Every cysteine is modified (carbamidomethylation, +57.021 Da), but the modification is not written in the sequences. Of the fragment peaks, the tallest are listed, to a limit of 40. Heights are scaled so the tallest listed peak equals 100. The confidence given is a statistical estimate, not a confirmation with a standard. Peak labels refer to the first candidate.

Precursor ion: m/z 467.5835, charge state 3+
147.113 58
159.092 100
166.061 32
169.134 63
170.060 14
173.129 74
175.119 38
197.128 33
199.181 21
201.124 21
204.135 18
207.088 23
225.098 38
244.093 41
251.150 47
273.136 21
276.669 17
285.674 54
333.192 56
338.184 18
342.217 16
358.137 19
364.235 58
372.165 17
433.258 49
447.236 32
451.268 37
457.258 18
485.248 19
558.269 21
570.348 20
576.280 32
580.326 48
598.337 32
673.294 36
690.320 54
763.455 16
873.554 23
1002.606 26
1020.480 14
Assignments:
| m/z | ion |
|---|---|
| 147.113 | y1 |
| 159.092 | imm. W |
| 199.181 | a2 |
| 207.088 | internal HS-H2O |
| 225.098 | internal HS |
| 244.093 | internal NE |
| 251.150 | internal IH |
| 333.192 | y2 |
| 338.184 | internal IHS |
| 358.137 | internal NEN |
| 364.235 | b3 |
| 372.165 | internal HSF |
| 433.258 | b4-H2O |
| 447.236 | y3 |
| 451.268 | b4 |
| 485.248 | internal IHSF |
| 558.269 | y4-H2O |
| 576.280 | y4 |
| 580.326 | b5-H2O |
| 598.337 | b5 |
| 673.294 | y5-NH3 |
| 690.320 | y5 |
| 1020.480 | y8-NH3 |
Peptide matches: {"IIHSFLNENWK": 0.98}
PTMs: none | Elemental formula: C66H97N17O17 | Backbone bonds with an ion: 8 of 10 | Neutral mass: 1399.729 Da | Order taken from the database: I1-H3

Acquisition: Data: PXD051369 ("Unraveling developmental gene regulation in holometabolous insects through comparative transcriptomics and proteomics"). Sample organism: Bombyx mori. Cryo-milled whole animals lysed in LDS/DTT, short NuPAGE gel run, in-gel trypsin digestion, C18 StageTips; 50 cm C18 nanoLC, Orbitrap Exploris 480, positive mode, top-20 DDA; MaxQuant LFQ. Conditions of this sample: material: whole animal; time: egg, freshly laid (white); stage: egg. Protease used: trypsin. Recorded with HCD fragmentation (instrument: Orbitrap Exploris 480).